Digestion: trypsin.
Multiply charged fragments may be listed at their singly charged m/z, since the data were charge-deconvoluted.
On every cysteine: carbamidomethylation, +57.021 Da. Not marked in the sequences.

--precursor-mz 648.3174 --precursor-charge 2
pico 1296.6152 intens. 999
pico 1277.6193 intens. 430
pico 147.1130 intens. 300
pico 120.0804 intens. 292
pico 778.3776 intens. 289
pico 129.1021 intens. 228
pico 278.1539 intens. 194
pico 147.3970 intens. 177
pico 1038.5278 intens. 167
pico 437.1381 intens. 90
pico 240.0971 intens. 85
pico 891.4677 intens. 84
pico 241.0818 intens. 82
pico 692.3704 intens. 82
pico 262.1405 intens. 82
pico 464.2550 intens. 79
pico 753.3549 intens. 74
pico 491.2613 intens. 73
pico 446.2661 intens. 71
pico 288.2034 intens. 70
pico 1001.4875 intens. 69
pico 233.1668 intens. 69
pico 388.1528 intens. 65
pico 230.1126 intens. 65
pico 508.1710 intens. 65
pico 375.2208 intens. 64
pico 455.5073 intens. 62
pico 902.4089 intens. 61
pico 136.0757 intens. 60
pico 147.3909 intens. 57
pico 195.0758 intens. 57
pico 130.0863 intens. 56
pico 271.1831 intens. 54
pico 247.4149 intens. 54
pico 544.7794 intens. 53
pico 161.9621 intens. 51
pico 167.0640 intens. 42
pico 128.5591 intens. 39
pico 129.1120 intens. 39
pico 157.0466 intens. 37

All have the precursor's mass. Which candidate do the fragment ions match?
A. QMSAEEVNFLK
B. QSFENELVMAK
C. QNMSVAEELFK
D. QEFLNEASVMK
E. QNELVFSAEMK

QEFLNEASVMK (D). Ion types: b and y; matched: 1 for A, 1 for B, 1 for C, 6 for D and 2 for E.

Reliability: secure, 99%
Ion assignments: {"147.1130": "y(1)", "278.1539": "y(2)", "464.2550": "y(4)", "778.3776": "y(7)", "891.4677": "y(8)", "1038.5278": "y(9)", "129.1021": "y(1)-H2O", "130.0863": "y(1)-NH3", "240.0971": "b(2)-H2O", "241.0818": "b(2)-NH3", "388.1528": "b(3)-NH3", "230.1126": "a(2)", "120.0804": "Imm-F"}